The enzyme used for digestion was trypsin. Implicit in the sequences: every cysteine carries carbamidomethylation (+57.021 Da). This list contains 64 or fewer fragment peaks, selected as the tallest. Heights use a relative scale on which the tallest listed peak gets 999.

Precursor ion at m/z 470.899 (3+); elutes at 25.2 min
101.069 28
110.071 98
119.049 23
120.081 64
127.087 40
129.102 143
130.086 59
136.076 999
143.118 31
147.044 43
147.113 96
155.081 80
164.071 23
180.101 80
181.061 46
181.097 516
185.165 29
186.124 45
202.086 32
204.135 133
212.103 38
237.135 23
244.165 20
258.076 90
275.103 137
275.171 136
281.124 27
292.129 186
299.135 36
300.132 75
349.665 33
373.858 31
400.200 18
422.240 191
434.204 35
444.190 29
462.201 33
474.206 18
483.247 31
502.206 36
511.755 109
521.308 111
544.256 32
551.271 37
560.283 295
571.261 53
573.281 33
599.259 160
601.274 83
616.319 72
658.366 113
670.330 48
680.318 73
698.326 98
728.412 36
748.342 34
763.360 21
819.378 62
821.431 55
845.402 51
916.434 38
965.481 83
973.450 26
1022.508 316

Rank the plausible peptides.
YQPGGSYHVFAGK, probability 0.99

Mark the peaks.
immonium Q = 101.069, immonium H = 110.071, immonium F = 120.081, int(PG-CO) = 127.087, y1-H2O = 129.102, y1-NH3 = 130.086, immonium Y = 136.076, y1 = 147.113, int(PG) = 155.081, y2-H2O = 186.124, y2 = 204.135, int(PGG) = 212.103, int(HV) = 237.135, b2-NH3 = 275.103, y3 = 275.171, b2 = 292.129, int(PGGS) = 299.135, y11 3+ = 373.858, int(YHV) = 400.200, y4 = 422.240, int(PGGSY) = 462.201, y9 2+ = 483.247, y10 2+ = 511.755, y5 = 521.308, y11 2+ = 560.283, int(PGGSYH) = 599.259, y6 = 658.366, y7 = 821.431, y9 = 965.481, y10 = 1022.508